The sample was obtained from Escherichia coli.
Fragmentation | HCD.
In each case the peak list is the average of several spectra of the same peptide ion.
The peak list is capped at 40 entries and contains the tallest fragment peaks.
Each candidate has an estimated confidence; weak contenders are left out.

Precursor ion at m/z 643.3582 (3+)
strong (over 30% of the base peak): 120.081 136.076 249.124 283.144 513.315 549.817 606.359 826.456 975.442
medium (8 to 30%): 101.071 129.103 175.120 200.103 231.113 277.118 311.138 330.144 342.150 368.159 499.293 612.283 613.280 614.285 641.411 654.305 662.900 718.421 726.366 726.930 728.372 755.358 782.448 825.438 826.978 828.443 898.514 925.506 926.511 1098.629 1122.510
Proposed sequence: EFAQQIITVQEKPLQR 99%
Formula: C86H142N24O26 | Share of listed intensity explained: 38% | Backbone bonds with an ion: 10 of 15 | Order not shown by the fragments: E1-F2, A3-Q4, Q10-E11, P13-Q15
Ion assignments:
175.120	y1
513.315	y4
641.411	y5
898.514	y7
499.293	y8 2+
1098.629	y9
549.817	y9 2+
606.359	y10 2+
662.900	y11 2+
726.930	y12 2+
277.118	b2
718.421	y12-NH3 2+
782.448	y13-NH3 2+
330.144	b3-H2O
249.124	a2
101.071	imm Q
120.081	imm F